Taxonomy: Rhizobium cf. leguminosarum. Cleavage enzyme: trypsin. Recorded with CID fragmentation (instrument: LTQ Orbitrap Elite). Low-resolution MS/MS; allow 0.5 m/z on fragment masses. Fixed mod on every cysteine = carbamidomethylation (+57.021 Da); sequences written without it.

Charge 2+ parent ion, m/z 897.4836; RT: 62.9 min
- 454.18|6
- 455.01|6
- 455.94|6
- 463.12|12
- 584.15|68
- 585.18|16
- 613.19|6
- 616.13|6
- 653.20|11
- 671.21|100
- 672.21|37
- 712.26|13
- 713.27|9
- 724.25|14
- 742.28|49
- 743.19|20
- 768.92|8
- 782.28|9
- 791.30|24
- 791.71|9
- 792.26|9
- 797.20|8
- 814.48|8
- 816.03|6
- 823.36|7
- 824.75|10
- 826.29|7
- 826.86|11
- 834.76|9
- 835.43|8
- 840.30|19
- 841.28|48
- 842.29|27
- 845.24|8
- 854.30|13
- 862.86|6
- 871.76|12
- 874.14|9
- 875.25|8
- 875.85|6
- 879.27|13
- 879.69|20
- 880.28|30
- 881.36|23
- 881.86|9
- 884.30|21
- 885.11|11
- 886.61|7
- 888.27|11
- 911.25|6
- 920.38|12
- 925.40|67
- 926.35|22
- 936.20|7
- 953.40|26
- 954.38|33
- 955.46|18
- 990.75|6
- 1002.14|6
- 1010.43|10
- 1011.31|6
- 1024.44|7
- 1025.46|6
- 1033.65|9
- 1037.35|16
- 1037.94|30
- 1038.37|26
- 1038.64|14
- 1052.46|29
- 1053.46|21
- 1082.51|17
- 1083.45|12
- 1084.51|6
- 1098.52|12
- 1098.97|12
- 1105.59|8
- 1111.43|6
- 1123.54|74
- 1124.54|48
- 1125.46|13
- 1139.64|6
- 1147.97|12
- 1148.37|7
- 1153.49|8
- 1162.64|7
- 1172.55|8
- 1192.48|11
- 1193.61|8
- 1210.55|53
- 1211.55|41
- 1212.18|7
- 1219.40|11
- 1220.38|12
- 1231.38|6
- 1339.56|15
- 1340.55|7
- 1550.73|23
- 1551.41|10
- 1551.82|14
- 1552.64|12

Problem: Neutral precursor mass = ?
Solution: First m/z − 1.00728, then × 2: 1792.953 Da.

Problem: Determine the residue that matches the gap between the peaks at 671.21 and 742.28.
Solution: Here the gap is 71.07, a match for alanine (A) with its residue mass of 71.04.

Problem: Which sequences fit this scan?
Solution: LVLEEGAQIVASPNEPK [0.99]

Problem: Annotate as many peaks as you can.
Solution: y6 671.21, b11 1123.54, y5 584.15, y12 1210.55, y7 742.28, b11 iso1 1124.54, y8 841.28, y12 iso1 1211.55, y6 iso1 672.21, y9 954.38, b10 1052.46, y8 iso1 842.29, b9 953.40, y15^2 791.30, b15 1550.73, b10 iso1 1053.46, y7 iso1 743.19, b8 840.30, y9 iso1 955.46, y10 1082.51, y5 iso1 585.18, y13 1339.56, y7-H2O 724.25, b7 712.26, y10 iso1 1083.45, y6-H2O 653.20, precursor-H2O^2 888.27, y12-H2O or b12-H2O 1192.48, y11 1153.49, b11-H2O 1105.59, y13 iso1 1340.55, a10 1024.44, a6 613.19

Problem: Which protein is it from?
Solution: Sarcosine oxidase subunit alpha (A4U53_05055, A0A179BGB1, Rhizobium leguminosarum), residues 916 to 932; number of other genes with the same peptide: 19.

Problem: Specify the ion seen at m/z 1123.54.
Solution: That peak, m/z 1123.54, is b11: the first 11 residues (LVLEEGAQIVA), charge 1+.